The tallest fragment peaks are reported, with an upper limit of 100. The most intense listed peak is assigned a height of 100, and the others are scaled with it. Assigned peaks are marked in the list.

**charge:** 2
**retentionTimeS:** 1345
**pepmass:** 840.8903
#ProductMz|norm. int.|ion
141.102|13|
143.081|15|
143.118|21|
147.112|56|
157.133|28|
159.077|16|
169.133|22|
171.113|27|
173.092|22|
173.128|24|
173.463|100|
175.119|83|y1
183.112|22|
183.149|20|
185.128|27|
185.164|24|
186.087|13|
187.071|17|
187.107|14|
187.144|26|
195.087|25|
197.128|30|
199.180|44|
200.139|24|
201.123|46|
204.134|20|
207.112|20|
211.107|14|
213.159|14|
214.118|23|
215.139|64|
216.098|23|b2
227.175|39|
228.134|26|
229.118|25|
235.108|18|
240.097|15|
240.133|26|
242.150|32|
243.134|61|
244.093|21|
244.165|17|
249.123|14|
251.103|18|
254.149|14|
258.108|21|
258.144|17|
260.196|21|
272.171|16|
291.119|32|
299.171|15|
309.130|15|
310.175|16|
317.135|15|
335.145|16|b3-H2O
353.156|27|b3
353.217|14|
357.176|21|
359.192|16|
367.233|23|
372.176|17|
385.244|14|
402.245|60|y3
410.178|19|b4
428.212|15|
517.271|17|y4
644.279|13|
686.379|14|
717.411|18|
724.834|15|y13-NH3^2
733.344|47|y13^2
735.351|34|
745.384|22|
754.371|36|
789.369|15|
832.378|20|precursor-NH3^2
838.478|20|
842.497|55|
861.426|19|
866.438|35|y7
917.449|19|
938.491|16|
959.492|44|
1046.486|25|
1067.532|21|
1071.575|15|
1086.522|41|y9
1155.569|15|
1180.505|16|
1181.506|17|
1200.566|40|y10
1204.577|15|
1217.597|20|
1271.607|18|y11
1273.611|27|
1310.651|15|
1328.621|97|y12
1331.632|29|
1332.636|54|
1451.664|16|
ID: NTHGANGYSYVDLNR
Reliability: 0.99
PTMs: none
Molecular formula: C71H105N23O25
Precursor mass error: +0.5 ppm
Cleavages seen: 9 of 14
Order taken from the database: N1-T2, G7-Y8, S9-V11, L13-N14

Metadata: Digested with trypsin. Recorded with HCD fragmentation (instrument: Orbitrap Fusion).